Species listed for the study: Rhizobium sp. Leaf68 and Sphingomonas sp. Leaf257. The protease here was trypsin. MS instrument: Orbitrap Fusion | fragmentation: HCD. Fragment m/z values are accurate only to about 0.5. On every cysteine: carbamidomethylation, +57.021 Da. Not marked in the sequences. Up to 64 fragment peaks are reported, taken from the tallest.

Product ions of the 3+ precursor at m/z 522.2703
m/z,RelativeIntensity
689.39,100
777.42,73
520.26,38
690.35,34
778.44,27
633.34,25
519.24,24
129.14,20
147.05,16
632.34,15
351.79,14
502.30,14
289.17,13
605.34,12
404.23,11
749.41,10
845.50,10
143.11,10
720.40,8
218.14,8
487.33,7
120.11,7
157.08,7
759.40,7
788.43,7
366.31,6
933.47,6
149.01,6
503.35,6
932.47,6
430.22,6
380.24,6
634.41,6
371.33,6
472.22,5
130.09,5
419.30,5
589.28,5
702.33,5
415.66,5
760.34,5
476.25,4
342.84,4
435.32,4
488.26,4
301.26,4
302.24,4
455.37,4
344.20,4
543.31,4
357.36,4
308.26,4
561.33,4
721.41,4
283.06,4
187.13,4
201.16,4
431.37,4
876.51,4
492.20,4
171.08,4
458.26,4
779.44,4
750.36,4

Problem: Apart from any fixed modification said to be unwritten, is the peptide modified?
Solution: No, none to report.

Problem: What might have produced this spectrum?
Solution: RDFTLSGVGLDDAAK 99%

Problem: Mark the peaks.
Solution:
120.11 immonium F
129.14 a1 or y1-H2O
147.05 y1
218.14 y2
289.17 y3
351.79 b6-H2O²⁺
404.23 y4
419.30 b3
502.30 b4-H2O
503.35 b4-H2O 13C
519.24 y5
520.26 b4
605.34 a5
632.34 y6
633.34 b5
634.41 b5 13C
689.39 y7
690.35 y7 13C
702.33 b6-H2O
720.40 b6
721.41 b6 13C
749.41 a7
759.40 b7-H2O
777.42 b7
778.44 b7 13C
788.43 y8
845.50 y9
876.51 b8
932.47 y10
933.47 b9

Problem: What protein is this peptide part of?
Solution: oligopeptidase A (N4G62_13155, A0ABU5LSR6, Sphingomonas sanguinis), residues 131 to 145.

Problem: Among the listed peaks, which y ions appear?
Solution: y1, y2, y3, y4, y5, y6, y7, y8, y9 and y10.

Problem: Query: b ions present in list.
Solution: b3, b4, b5, b6, b7, b8 and b9.